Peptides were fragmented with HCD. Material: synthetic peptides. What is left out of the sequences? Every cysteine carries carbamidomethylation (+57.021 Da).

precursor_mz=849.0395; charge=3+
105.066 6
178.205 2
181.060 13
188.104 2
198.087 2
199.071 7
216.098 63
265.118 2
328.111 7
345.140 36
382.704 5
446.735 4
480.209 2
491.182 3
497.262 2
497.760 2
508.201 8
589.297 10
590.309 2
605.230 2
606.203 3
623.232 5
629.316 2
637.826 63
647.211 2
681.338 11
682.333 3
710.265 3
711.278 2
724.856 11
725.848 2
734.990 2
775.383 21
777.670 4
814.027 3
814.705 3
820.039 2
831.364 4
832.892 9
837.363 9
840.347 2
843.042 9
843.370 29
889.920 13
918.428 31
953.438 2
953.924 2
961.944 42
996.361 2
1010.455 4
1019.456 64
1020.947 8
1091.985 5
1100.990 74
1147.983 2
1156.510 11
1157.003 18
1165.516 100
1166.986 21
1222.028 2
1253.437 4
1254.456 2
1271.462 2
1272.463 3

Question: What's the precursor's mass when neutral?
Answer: 2544.097 Da, from (m/z − 1.00728) × 3.

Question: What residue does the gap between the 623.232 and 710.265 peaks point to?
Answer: Observed difference: 87.033. Matching residue: serine (S). Residue mass: 87.032.

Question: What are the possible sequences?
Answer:
1) SQEYDSGNDTSSPPSTQTSSARSR (0.99)

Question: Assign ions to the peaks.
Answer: 382.704 = y(7)^2, 446.735 = y(8)^2, 497.262 = y(9)^2, 589.297 = y(11)^2, 637.826 = y(12)^2, 681.338 = y(13)^2, 724.856 = y(14)^2, 775.383 = y(15)^2, 832.892 = y(16)^2, 889.920 = y(17)^2, 918.428 = y(18)^2, 961.944 = y(19)^2, 1019.456 = y(20)^2, 1100.990 = y(21)^2, 1165.516 = y(22)^2, 216.098 = b(2), 345.140 = b(3), 508.201 = b(4), 623.232 = b(5), 710.265 = b(6), 996.361 = b(9), 1271.462 = b(12), 629.316 = y(12)-NH3^2, 953.438 = y(19)-NH3^2, 1010.455 = y(20)-H2O^2, 1091.985 = y(21)-H2O^2, 1156.510 = y(22)-H2O^2, 1157.003 = y(22)-NH3^2, 198.087 = b(2)-H2O, 199.071 = b(2)-NH3, 328.111 = b(3)-NH3, 491.182 = b(4)-NH3, 605.230 = b(5)-H2O, 606.203 = b(5)-NH3, 1253.437 = b(12)-H2O, 1254.456 = b(12)-NH3, 188.104 = a(2), 480.209 = a(4), 843.042 = precursor-H2O^3, 843.370 = precursor-NH3^3, 497.760 = y(9)^2 13C, 1272.463 = b(12) 13C

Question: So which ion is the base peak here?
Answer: The m/z 1165.516 peak is y(22)^2, meaning the last 22 residues (EYDSGNDTSSPPSTQTSSARSR), charge 2+.

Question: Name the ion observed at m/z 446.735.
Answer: The ion at m/z 446.735 is y(8)^2, corresponding to the last 8 residues (QTSSARSR), charge 2+.

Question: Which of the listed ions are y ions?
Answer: y7, y8, y9, y11, y12, y13, y14, y15, y16, y17, y18, y19, y20, y21 and y22.

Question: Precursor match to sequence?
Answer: The error is +0.2 ppm, given a calculated m/z of 849.0393.